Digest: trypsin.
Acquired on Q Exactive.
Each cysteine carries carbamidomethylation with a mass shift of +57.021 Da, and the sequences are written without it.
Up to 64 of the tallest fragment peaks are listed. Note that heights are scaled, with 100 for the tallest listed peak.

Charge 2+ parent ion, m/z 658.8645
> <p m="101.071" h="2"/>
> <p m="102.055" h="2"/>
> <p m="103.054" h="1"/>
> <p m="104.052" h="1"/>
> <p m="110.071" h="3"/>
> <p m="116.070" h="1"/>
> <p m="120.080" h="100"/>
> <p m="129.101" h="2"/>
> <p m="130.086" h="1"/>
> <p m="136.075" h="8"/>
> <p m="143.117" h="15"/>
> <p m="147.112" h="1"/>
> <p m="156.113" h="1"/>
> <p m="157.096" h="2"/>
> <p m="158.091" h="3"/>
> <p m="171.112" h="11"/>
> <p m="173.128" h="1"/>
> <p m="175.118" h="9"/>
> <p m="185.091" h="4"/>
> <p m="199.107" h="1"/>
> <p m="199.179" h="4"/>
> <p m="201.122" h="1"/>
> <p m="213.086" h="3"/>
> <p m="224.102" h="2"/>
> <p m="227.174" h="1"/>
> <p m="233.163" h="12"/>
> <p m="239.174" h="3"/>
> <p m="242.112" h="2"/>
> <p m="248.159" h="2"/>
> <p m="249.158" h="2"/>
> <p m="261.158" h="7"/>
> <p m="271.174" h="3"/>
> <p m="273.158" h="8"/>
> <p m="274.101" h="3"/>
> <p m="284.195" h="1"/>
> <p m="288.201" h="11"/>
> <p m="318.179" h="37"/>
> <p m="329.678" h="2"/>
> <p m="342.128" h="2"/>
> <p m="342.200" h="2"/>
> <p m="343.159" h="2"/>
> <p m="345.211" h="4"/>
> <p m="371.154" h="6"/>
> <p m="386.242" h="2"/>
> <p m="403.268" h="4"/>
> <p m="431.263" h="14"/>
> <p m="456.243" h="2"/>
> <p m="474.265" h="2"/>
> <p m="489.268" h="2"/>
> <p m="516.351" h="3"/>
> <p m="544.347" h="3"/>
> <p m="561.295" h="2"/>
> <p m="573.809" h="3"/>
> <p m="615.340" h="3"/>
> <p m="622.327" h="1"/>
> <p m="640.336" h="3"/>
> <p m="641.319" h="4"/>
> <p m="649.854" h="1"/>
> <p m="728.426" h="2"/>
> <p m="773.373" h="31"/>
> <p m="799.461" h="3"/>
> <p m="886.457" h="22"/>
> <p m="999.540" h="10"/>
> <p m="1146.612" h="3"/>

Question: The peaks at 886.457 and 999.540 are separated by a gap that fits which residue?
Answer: Observed 113.083, residue mass 113.084, matched to leucine or isoleucine (L/I).

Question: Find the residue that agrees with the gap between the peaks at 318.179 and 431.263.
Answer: The distance between the peaks is 113.084, which fits the residue mass of leucine or isoleucine (L/I), 113.084.

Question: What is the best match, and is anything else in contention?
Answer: GLFLIDPSGEIR (high, 99%)

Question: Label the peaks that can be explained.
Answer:
ion	m/z
y_1	175.118
y_2	288.201
y_4	474.265
y_5	561.295
y_6++	329.678
y_7	773.373
y_8	886.457
y_9	999.540
y_10	1146.612
y_10++	573.809
b_2	171.112
b_3	318.179
b_4	431.263
b_5	544.347
y_1-NH3	158.091
y_2-NH3	271.174
y_6-H2O	640.336
y_6-NH3	641.319
a_2	143.117
a_4	403.268
a_5	516.351
parent-H2O++	649.854
internal PS-CO	157.096
internal PS	185.091
internal LI-CO	199.179
internal DP	213.086
internal PSG-H2O	224.102
internal LI	227.174
internal LF-CO	233.163
internal PSG	242.112
internal LF	261.158
internal SGE	274.101
internal LID	342.200
internal PSGE	371.154
internal FLID	489.268
immonium E	102.055
immonium F	120.080

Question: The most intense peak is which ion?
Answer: Identity of m/z 120.080: immonium F - the immonium ion of phenylalanine.